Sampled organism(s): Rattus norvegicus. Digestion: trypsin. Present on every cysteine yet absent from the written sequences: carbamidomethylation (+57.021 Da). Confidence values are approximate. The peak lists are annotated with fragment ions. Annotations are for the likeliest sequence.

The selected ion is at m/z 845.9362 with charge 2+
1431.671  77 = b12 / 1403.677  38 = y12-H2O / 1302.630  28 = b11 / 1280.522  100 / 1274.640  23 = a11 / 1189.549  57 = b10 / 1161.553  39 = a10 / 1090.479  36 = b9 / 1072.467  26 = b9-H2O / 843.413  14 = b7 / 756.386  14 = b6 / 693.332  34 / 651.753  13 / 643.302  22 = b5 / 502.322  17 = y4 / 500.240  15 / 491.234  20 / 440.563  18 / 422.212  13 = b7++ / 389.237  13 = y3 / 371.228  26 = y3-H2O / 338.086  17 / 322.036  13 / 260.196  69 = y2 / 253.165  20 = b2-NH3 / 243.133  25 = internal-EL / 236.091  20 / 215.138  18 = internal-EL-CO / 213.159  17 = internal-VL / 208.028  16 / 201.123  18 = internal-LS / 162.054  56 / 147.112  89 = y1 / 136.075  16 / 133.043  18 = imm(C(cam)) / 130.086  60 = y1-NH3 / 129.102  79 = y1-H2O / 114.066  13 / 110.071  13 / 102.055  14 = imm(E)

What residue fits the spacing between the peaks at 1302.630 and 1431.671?
The separation is 129.041, consistent with glutamate (E) at residue mass 129.043.

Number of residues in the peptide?
Its length is 14 residues.

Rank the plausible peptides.
IRDEELSCSVLELK (near certain)

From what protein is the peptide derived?
Serine protease inhibitor A3K (Serpina3k, P05545), residues 250 to 263.

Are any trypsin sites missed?
It contains 1, located after R2.

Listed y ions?
y1, y2, y3 and y4.

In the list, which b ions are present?
b5, b6, b7, b9, b10, b11 and b12.